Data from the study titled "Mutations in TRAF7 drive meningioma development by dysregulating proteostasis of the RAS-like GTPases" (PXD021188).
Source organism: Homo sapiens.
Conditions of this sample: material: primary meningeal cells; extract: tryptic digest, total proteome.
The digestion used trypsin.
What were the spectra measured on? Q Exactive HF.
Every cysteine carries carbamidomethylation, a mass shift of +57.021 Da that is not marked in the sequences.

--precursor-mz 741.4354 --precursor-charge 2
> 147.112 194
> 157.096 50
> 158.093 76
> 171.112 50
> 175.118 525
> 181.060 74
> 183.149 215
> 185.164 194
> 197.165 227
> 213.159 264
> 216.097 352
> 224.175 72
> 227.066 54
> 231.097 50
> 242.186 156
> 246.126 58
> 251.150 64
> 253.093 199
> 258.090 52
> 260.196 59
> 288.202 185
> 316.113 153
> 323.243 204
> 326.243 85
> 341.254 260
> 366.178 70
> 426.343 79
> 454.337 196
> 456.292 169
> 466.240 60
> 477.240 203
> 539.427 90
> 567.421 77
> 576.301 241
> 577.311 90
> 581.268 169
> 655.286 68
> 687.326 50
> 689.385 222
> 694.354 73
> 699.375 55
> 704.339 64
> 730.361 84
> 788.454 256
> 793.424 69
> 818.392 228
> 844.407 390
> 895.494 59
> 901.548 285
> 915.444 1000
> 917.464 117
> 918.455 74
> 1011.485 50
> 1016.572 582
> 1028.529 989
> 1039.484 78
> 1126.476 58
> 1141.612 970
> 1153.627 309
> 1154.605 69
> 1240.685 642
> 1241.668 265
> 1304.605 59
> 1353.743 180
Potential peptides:
1) LKVLIPLGPDCTR | 99%
Modifications: only the fixed ones
Molecular formula: C66H116N18O18S
Theoretical neutral mass: 1480.8436 Da
Precursor mass error: +8.5 ppm
Backbone bonds with an ion: 6 of 12
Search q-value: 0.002
Source protein: Max-interacting protein 1 (MXI1, P50539)
Location: 90-102
Species: Homo sapiens
Order taken from the database: L1-K2, L7-T12
Annotation: 175.118 (y1+), 818.392 (y7+), 915.444 (y8+), 1028.529 (y9+), 1141.612 (y10+), 1240.685 (y11+), 242.186 (b2+), 341.254 (b3+), 454.337 (b4+), 567.421 (b5+), 158.093 (y1-NH3+), 1011.485 (y9-NH3+), 224.175 (b2-H2O+), 323.243 (b3-H2O+), 426.343 (a4+), 539.427 (a5+), 171.112 (internal-LG), 185.164 (internal-VL-CO), 213.159 (internal-VL), 326.243 (internal-VLI)